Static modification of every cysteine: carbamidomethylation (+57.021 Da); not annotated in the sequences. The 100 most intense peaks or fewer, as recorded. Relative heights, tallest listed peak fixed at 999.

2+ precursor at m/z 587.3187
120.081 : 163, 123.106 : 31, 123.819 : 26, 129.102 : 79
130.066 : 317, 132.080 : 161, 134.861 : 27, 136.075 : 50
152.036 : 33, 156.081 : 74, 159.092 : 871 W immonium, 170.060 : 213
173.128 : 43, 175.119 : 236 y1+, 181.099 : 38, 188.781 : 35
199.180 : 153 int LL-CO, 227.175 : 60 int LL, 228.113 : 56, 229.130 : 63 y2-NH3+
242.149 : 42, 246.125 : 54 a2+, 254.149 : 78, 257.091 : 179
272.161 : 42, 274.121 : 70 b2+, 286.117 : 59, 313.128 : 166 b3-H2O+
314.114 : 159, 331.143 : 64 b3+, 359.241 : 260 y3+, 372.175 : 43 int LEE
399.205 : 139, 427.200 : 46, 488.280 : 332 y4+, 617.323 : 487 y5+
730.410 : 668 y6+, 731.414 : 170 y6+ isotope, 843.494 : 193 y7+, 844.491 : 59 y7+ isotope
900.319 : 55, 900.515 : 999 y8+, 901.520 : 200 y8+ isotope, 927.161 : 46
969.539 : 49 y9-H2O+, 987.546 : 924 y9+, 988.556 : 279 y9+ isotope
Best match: WSGLLEELAR
Posterior probability: 99%
Modified residues: none; Chemical formula: C53H84N14O16; Error: +3.3 ppm; Explained intensity: 74%; Backbone bonds with an ion: 8 of 9; From protein: ATP-dependent 6-phosphofructokinase, platelet type (PFKP, Q01813); Species: Homo sapiens; Neutral mass: 1172.623 Da; Order taken from the database: L8-A9

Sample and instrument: Organism: Homo sapiens. The sample: strain: HCA2-hTert; material: primary fibroblasts; genotype: ATG5 knockout; treatment: heavy SILAC labeling (13C6 Arg, 13C6 Lys); time: 0 days of labeling; medium: SILAC MEM with 15% dialyzed FBS; setting: confluent quiescent culture. Fragmentation was done with HCD.